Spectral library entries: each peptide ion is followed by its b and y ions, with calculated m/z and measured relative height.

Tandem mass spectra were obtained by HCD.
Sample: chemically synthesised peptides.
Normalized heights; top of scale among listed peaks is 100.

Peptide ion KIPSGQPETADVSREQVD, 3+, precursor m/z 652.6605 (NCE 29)
134.045	41 <y(1)>
233.113	29 <y(2)>
242.186	31 <b(2)>
306.179	5 <b(6)++>
354.706	10 <b(7)++>
416.712	5 <y(7)++>
469.751	12 <b(9)++>
505.269	7 <b(10)++>
562.783	12 <b(11)++>
611.351	67 <b(6)>
646.315	26 <y(5)>
673.315	9 <y(12)++>
733.348	88 <y(6)>
798.405	21 <b(15)++>
832.416	33 <y(7)>
837.446	21 <b(8)>
857.898	16 <y(16)++>
862.434	100 <b(16)++>
911.968	9 <b(17)++>
938.494	10 <b(9)>
947.443	67 <y(8)>
1018.480	26 <y(9)>
1119.528	26 <y(10)>
1124.558	17 <b(11)>

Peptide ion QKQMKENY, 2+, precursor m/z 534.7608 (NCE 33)
182.081	100 <y(1)>
257.161	26 <b(2)>
296.124	32 <y(2)>
385.219	35 <b(3)>
444.224	74 <b(7)++>
470.731	29 <y(7)++>
553.262	100 <y(4)>
684.302	79 <y(5)>
812.361	94 <y(6)>
887.440	21 <b(7)>
940.456	18 <y(7)>

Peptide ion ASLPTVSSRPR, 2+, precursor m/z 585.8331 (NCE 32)
159.076	4 <b(2)>
175.119	3 <y(1)>
272.172	8 <y(2)>
351.206	2 <y(6)++>
450.251	100 <b(9)++>
506.799	17 <y(9)++>
515.305	3 <y(4)>
550.315	6 <y(10)++>
602.337	9 <y(5)>
701.405	4 <y(6)>
743.393	5 <b(8)>
802.453	7 <y(7)>
899.506	32 <y(8)>
996.547	1 <b(10)>

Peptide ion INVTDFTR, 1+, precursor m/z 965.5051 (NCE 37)
175.119	58 <y(1)>
228.134	100 <b(2)>
276.167	11 <y(2)>
327.203	21 <b(3)>
423.235	91 <y(3)>
428.250	5 <b(4)>
538.262	8 <y(4)>
543.277	7 <b(5)>
639.310	5 <y(5)>
690.346	2 <b(6)>
738.378	3 <y(6)>

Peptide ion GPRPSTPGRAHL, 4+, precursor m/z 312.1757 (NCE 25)
132.102	15 <y(1)>
155.081	5 <b(2)>
156.095	10 <b(3)++>
217.463	3 <y(6)+++>
248.137	2 <b(5)++>
277.164	3 <y(5)++>
298.661	2 <b(6)++>
311.183	30 <b(3)>
312.507	9 <y(9)+++>
325.690	100 <y(6)++>
364.540	38 <y(10)+++>
376.214	6 <y(7)++>
396.891	27 <y(11)+++>
419.730	4 <y(8)++>
453.749	2 <b(9)++>
468.257	5 <y(9)++>
489.267	3 <b(10)++>
495.267	24 <b(5)>
553.320	16 <y(5)>
596.315	3 <b(6)>
650.373	34 <y(6)>
838.453	3 <y(8)>